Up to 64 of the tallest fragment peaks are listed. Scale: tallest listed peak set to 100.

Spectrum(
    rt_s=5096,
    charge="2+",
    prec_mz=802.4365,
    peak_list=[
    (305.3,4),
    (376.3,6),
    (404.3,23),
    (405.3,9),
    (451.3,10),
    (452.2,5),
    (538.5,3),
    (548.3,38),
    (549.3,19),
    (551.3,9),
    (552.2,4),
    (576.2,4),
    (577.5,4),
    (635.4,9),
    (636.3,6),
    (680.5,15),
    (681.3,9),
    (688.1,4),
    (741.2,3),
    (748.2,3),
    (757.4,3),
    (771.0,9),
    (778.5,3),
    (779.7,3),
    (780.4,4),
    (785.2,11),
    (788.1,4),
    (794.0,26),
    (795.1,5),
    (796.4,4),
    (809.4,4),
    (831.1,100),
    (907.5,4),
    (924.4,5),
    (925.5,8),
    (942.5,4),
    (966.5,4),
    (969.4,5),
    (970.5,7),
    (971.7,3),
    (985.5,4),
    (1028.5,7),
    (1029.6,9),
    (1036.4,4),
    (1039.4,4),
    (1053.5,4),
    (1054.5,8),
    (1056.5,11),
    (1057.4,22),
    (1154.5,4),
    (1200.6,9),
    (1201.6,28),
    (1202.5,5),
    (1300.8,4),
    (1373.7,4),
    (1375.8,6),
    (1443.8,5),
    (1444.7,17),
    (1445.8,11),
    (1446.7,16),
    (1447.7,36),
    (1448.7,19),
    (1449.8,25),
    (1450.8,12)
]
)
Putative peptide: [TMTpro]-VFEEC[Carbamidomethyl]SPK[TMTpro]
Assignment confidence: secure, 99%
Mods: a TMTpro tag on the N-terminus, carbamidomethylation on C5 and a TMTpro tag on K8 | Molecular formula: C59[13C]14H116N12[15N]4O21S | Calculated mass: 1602.8573 Da | Precursor mass error: +0.7 ppm | Explained intensity: 25% | Cleavages seen: 7 of 7 | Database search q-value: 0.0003 | From protein: Protein FAM117B (FAM117B, Q6P1L5) | Location: 479-486
Matched peaks: 451.3 (y1); 548.3 (y2); 635.4 (y3); 924.4 (y5); 1053.5 (y6); 1200.6 (y7); 404.3 (b1); 551.3 (b2); 680.5 (b3); 809.4 (b4); 969.4 (b5); 1056.5 (b6); 778.5 (y4-NH3); 907.5 (y5-NH3); 1036.4 (y6-NH3); 1039.4 (b6-NH3); 376.3 (a1); 1028.5 (a6); 552.2 (b2 isotope)

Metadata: The sample comes from Homo sapiens. Conditions of this sample: strain: HEK293; material: streptavidin pulldown of cell lysate; extract: biotinylated proteins (BASU proximity labelling, streptavidin enrichment); mixed conditions: ZIKV sfRNA-BoxB or control RNA motif, Zika virus or mock infection. Protein digestion was performed with trypsin. The measurements used Q Exactive HF as the mass spectrometer and CID for fragmentation. Low-resolution MS/MS; allow 0.5 m/z on fragment masses.